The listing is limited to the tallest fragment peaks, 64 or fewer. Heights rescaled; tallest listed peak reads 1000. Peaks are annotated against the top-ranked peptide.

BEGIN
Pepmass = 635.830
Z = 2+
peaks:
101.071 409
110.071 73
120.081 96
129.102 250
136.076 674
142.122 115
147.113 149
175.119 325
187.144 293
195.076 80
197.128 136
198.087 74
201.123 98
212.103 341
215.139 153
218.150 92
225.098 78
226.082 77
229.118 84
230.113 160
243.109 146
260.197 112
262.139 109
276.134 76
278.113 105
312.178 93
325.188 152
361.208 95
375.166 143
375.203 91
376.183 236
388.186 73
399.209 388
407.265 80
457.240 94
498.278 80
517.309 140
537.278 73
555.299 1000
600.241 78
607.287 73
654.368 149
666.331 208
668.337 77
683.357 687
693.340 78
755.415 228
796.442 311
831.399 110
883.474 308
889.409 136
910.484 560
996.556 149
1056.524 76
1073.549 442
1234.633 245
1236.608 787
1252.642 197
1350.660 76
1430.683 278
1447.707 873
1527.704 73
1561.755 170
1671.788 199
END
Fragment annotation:
* 175.119 = y1 +R
* 517.309 = y4 +TQL
* 654.368 = y5 +H
* 755.415 = y6 +T
* 883.474 = y8 +GA
* 996.556 = y9 +L
* 388.186 = b3 +(-17.03)-QYL
* 101.071 = imm. Q
* 110.071 = imm. H
* 136.076 = imm. Y
Sequence: (-17.03)-QYLGATHTQLR (0.99)
Mods: cyclisation to pyroglutamate on the N-terminus; Monoisotopic mass: 1269.6466 Da; Intensity explained: 19%; Cleavages seen: 6 of 10; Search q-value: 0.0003; Order not shown by the fragments: Q1-Y2, G4-A5, T8-L10

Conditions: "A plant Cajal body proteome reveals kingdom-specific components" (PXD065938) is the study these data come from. The sample derives from Nicotiana benthamiana. Sample conditions: material: leaf nuclear fractions and isolated Cajal bodies; extract: fluorescence-activated sorted nuclei and particles, crosslink reversed; method: label-free, Orbitrap Exploris 480, top20 HCD; pooled peak list. Protease: trypsin. The software merged each recognised isotope cluster into one peak at charge 1.